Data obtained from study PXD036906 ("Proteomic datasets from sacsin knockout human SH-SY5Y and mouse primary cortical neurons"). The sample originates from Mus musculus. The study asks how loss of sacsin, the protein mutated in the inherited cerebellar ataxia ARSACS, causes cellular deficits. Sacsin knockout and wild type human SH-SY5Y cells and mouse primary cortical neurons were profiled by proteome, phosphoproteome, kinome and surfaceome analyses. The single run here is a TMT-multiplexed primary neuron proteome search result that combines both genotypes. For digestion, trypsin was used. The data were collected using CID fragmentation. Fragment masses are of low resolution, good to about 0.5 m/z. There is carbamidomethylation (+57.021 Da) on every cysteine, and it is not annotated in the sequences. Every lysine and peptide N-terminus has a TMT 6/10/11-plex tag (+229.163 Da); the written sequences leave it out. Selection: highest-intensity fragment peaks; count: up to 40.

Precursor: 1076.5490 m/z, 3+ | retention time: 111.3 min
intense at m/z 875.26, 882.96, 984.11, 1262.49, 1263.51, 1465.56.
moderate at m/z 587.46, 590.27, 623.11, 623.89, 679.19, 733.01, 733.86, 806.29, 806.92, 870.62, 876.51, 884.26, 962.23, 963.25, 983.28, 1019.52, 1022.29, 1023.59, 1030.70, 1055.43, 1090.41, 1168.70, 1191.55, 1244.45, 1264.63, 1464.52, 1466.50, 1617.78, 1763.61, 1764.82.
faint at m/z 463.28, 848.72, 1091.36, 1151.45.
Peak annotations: 463.28: y2 | 679.19: y4 | 875.26: y6 | 1022.29: y7 | 1151.45: y8 | 1464.52: y11 | 733.01: y11++ | 806.29: y12++ | 870.62: y13++ | 983.28: y15++ | 962.23: b6 | 1090.41: b7 | 1191.55: b8 | 1262.49: b9 | 1763.61: b13 | 1244.45: b9-H2O | 1091.36: b7 13C
Possible peptides:
* QICAFLQTAPEQFPSEEFPVSESK (prob. 99%)
Modified residues: only the fixed ones
Chemical formula: C140[13C]8H225N31[15N]2O45S
Matched intensity: 36%
Bonds covered: 12 of 23
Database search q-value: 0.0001
Source protein: HECT domain E3 ubiquitin protein ligase 4 (Hectd4, E9Q2E4)
Position in protein: 2980-3003
Species: Mus musculus
Neutral mass: 3226.625 Da